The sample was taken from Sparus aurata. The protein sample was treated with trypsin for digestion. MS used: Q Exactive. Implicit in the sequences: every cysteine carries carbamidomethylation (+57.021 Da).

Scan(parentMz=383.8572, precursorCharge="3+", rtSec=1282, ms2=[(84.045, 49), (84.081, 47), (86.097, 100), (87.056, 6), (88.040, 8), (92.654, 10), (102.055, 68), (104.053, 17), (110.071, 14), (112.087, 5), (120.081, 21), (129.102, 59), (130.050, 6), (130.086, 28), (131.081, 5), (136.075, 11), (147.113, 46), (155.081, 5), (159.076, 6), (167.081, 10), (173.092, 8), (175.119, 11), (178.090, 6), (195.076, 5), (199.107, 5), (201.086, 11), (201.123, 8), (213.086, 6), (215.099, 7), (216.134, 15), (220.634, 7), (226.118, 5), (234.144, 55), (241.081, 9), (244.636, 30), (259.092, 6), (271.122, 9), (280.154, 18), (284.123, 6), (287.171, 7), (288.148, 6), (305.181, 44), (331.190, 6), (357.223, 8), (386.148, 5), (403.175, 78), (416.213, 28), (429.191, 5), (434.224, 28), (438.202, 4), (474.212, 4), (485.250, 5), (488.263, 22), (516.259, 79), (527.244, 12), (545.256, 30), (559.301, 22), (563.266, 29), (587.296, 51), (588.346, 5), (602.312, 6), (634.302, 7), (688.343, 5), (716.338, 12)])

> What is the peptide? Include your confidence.
MRDLAEEASK
Estimated confidence: firm

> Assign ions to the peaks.
y1 (147.11), y2 (234.14), y3 (305.18), y4 (434.22), y5 (563.27), y6 (634.30), b2 (288.15), b3 (403.18), b4 (516.26), b5 (587.30), b6 (716.34), y1-H2O (129.10), y1-NH3 (130.09), y2-H2O (216.13), y3-H2O (287.17), y4-H2O (416.21), y5-H2O (545.26), b2-NH3 (271.12), b3-NH3 (386.15), a4 (488.26), a5 (559.30), a6 (688.34), AS-CO internal (131.08), AS internal (159.08), AE-CO internal (173.09), AE internal (201.09), EE-H2O internal (241.08), EE internal (259.09), imm E-H2O (84.05), imm K-NH3 (84.08), imm L/I (86.10), imm D (88.04), imm E (102.06), imm M (104.05), imm R-NH3 (112.09)

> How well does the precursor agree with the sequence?
The calculated m/z equals 383.8571; accordingly, the error equals +0.2 ppm.

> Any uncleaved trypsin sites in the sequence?
The missed-cleavage count is 1, with no cut after R2.

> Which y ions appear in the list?
y1, y2, y3, y4, y5 and y6.